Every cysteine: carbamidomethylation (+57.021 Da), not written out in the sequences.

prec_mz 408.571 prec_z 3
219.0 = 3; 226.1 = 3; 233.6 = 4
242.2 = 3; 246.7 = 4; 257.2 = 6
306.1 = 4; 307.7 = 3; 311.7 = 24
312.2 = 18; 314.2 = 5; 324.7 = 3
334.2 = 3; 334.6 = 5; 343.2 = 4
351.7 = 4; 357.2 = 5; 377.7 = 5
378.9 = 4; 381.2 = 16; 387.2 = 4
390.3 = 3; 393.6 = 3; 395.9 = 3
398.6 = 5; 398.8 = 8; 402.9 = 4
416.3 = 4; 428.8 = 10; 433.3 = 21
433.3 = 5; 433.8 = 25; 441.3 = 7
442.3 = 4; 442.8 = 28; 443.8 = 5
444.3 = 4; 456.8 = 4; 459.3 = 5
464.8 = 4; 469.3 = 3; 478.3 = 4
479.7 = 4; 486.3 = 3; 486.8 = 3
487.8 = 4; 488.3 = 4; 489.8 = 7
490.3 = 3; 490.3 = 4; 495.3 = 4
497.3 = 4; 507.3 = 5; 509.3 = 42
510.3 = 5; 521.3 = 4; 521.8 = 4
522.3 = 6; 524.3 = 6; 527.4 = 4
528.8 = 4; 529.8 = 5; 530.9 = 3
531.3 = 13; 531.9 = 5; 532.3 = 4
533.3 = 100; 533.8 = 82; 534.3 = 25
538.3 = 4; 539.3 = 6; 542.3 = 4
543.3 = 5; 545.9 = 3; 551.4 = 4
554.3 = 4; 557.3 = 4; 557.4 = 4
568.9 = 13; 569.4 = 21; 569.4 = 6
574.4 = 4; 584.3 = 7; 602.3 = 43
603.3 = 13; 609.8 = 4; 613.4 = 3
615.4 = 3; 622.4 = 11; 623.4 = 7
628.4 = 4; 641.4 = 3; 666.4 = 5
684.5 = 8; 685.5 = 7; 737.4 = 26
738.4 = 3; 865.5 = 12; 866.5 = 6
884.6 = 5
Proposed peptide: SASIKDIKKAY, high, 99%
Modifications: none
Molecular formula: C55H94N14O17
Calculated monoisotopic mass: 1222.6921 Da
Bonds covered: 7 of 10
Organism: Homo sapiens
Cleavage: one end was not made by the enzyme
Ions assigned: {"311.7": "y5++", "381.2": "y3", "433.3": "y7++", "509.3": "y4", "510.3": "y4 isotope", "533.3": "y9++", "568.9": "y10++", "602.3": "b6", "603.3": "b6 isotope", "622.4": "y5", "737.4": "y6", "738.4": "y6 isotope", "865.5": "y7", "866.5": "y7 isotope"}

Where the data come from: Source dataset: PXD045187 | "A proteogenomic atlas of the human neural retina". Source organism: Homo sapiens. Sample details: material: neural retina; clinical group: healthy (no visual impairment). Digestion enzyme: chymotrypsin. Acquired on timsTOF Pro 2. Fragment tolerance: 0.5 m/z.